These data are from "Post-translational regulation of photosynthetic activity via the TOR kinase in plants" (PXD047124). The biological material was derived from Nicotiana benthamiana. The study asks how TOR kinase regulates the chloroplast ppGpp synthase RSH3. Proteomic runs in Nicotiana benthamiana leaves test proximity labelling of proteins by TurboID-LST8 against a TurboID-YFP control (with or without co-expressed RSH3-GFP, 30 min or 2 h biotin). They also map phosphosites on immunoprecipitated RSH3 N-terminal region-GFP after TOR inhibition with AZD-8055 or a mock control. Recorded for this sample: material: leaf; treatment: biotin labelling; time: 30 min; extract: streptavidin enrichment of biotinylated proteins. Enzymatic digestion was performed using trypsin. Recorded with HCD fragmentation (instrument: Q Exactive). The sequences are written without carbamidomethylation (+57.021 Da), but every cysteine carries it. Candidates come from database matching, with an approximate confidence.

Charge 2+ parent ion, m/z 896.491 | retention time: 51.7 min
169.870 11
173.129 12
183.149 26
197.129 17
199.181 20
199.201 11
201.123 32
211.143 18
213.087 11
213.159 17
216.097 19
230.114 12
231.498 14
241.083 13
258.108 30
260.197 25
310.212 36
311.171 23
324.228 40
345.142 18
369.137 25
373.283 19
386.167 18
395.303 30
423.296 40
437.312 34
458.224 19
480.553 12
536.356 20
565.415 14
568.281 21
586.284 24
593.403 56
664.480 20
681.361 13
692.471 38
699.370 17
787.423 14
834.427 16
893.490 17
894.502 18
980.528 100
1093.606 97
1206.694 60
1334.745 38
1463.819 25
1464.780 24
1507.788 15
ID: LSQEQLLSEVEYLLK [firm, 99%]
PTMs: none
Elemental formula: C81H134N18O27
Neutral mass: 1790.967 Da
Termini: one end was not made by the enzyme
Residues whose order the peaks leave open: L1-S2, E9-Y12, L14-K15
Assigned peaks: 173.129 [a(2)+] | 201.123 [b(2)+] | 216.097 [int SQ] | 230.114 [int QE-CO] | 258.108 [int QE] | 260.197 [y(2)+] | 311.171 [b(3)-H2O+] | 345.142 [int SQE] | 373.283 [y(3)+] | 386.167 [int QEQ] | 458.224 [b(4)+] | 568.281 [b(5)-H2O+] | 586.284 [b(5)+] | 681.361 [b(6)-H2O+] | 699.370 [b(6)+] | 787.423 [y(13)-H2O++] | 893.490 [y(7)+] | 980.528 [y(8)+] | 1093.606 [y(9)+] | 1206.694 [y(10)+] | 1334.745 [y(11)+] | 1463.819 [y(12)+]